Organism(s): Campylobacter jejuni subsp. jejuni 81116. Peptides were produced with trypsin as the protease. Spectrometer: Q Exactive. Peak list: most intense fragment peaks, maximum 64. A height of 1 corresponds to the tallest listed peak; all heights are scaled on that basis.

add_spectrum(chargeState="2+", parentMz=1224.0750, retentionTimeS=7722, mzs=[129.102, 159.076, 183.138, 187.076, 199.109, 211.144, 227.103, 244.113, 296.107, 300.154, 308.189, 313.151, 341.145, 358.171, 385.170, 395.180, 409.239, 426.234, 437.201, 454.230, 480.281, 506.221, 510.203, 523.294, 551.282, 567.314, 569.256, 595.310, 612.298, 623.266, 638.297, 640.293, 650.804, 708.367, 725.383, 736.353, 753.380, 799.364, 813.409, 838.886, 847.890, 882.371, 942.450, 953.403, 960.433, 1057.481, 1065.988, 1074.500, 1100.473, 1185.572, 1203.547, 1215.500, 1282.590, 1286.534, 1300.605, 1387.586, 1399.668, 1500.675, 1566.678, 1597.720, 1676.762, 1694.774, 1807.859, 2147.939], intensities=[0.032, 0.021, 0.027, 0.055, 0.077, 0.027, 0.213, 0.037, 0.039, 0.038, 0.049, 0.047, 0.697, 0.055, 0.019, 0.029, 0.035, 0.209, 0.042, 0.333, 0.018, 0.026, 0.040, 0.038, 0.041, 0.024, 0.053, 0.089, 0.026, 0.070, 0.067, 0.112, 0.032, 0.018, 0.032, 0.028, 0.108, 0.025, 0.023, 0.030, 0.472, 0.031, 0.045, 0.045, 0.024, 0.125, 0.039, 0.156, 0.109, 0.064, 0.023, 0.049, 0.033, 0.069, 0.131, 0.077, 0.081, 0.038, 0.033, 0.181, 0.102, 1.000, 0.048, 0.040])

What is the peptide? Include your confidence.
1. DAIPENLPPLTADFAEDKDVC[+45.9877]K 0.99

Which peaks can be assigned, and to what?
129.102,y1-H2O
159.076,a2
199.109,internal PE-CO
211.144,internal IP
227.103,internal PE
296.107,y2
300.154,b3
341.145,internal PEN
395.180,y3
454.230,internal IPEN
480.281,internal PPLTA
510.203,y4
551.282,internal PENLP
595.310,internal PPLTAD
612.298,a6
623.266,b6-NH3
638.297,y5
640.293,b6
725.383,a7
736.353,b7-NH3
753.380,b7
799.364,y14++
838.886,y15-H2O++
847.890,y15++
882.371,y7
953.403,y8
1065.988,y19-NH3++
1074.500,y19++
1100.473,y9
1215.500,y10
1286.534,y11
1387.586,y12
1500.675,y13
1597.720,y14
1676.762,y15-H2O
1694.774,y15
1807.859,y16

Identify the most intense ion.
m/z 1694.774 = y15; the last 15 residues (PPLTADFAEDKDVCK), charge 1+.

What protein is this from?
Albumin (ALB, P02769, Bos taurus), residues 319 to 340.

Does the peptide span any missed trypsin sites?
1 missed: after K18.

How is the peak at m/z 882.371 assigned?
At m/z 882.371 the ion is y7, which denotes the last 7 residues (EDKDVCK), charge 1+.